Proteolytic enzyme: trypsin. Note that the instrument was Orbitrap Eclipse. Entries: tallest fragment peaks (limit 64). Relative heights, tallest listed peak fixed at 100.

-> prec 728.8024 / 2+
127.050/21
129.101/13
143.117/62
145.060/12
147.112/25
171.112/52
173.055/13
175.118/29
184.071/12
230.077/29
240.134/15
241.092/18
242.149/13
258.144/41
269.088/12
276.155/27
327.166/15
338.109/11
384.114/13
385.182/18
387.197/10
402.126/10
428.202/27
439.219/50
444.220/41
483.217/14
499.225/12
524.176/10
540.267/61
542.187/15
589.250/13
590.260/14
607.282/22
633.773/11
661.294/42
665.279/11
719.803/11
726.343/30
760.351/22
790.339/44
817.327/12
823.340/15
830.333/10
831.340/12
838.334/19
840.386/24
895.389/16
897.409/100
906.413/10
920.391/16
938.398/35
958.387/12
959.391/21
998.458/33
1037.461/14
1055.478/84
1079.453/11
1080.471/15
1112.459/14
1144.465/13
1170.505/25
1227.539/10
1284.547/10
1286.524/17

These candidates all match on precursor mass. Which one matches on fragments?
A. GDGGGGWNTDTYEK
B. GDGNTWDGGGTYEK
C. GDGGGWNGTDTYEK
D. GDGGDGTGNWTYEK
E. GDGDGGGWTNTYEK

D, namely GDGGDGTGNWTYEK.

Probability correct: 0.99
Labelled peaks: 129.101 y1-H2O+ | 145.060 a2+ | 147.112 y1+ | 173.055 b2+ | 230.077 b3+ | 258.144 y2-H2O+ | 269.088 b4-H2O+ | 276.155 y2+ | 384.114 b5-H2O+ | 402.126 b5+ | 439.219 y3+ | 540.267 y4+ | 542.187 b7-H2O+ | 633.773 y12-H2O++ | 719.803 prec-H2O++ | 726.343 y5+ | 840.386 y6+ | 897.409 y7+ | 998.458 y8+ | 1037.461 y9-H2O+ | 1055.478 y9+ | 1170.505 y10+ | 1284.547 y12+